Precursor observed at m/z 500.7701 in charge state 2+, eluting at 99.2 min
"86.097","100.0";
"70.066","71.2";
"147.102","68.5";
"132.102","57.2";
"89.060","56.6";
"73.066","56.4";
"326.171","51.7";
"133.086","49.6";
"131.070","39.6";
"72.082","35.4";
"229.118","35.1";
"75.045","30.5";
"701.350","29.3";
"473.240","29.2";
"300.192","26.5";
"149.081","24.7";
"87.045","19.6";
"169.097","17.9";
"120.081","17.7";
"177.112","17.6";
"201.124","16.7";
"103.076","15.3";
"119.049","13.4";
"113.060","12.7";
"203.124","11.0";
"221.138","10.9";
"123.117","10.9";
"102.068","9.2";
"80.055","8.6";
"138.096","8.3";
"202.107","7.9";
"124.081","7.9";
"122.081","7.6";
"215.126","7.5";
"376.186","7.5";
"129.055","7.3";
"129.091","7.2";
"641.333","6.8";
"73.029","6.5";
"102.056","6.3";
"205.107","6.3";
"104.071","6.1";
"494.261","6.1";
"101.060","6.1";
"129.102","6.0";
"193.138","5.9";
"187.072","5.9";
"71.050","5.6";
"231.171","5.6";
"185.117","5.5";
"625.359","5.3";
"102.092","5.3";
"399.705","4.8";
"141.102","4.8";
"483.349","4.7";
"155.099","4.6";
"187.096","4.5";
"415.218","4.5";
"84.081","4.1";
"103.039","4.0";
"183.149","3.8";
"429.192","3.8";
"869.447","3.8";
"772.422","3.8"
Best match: VEFPLDPAL, near certain
PTMs: none
Elemental formula: C48H73N9O14
Calculated monoisotopic mass: 999.5277 Da
Precursor mass error: -2.0 ppm
Share of listed intensity explained: 44%
Bond coverage: 6 of 8
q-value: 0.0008
Species: Homo sapiens
Measured neutral mass: 999.526 Da
Residues whose order the peaks leave open: V1-E2, P7-A8
Fragment matches: 70.07 is imm P; 72.08 is imm V; 86.10 is imm L/I; 102.06 is imm E; 120.08 is imm F; 132.10 is y(1); 201.12 is a(2); 229.12 is b(2); 300.19 is y(3); 326.17 is int PLD; 376.19 is b(3); 415.22 is y(4); 473.24 is b(4); 494.26 is int PLDPA; 625.36 is y(6); 701.35 is b(6); 772.42 is y(7); 869.45 is b(8)

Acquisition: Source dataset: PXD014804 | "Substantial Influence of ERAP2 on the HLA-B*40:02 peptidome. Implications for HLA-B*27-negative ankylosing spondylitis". The sample comes from Homo sapiens. Experimental condition: strain: HMy2.C1R transfected with HLA-B*40:02; material: B lymphoblastoid cells; extract: HLA class I-bound peptides (W6/32 immunoaffinity, acid elution). The samples were not digested with a protease. The spectra come from Q Exactive, and fragmentation was by HCD.